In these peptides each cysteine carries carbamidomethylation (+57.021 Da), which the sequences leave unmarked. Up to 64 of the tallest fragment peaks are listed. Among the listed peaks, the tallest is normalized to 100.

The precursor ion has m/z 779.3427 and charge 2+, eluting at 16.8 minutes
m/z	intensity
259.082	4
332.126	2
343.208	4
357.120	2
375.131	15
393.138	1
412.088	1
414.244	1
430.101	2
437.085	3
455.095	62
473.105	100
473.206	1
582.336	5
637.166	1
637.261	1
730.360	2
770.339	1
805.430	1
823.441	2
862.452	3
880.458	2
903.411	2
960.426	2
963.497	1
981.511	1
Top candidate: FDS(+79.97)FTGPGSPAAPAR (0.75) / FDSFTGPGS(+79.97)PAAPAR (0.10)
Measured neutral mass: 1556.671 Da
Ions assigned, assuming the first:
332.126,b3-98
343.208,y3
412.088,b3-18
414.244,y4
430.101,b3
582.336,y6
637.261,b6-98
770.339,precursor-18^2
805.430,y9-18
823.441,y9
862.452,y10-18
880.458,y10
963.497,y11-18
981.511,y11

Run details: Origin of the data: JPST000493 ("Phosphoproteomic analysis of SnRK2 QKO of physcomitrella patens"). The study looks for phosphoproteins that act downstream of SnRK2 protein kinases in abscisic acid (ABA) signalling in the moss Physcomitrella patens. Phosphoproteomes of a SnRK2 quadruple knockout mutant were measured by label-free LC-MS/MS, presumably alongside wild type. Phosphopeptide analysis by LC-MS/MS on a TripleTOF 5600; identification with Mascot and label-free quantification with Skyline. Conditions of this sample: organism: Physcomitrella patens. Protease used: trypsin. Spectra from TripleTOF 5600.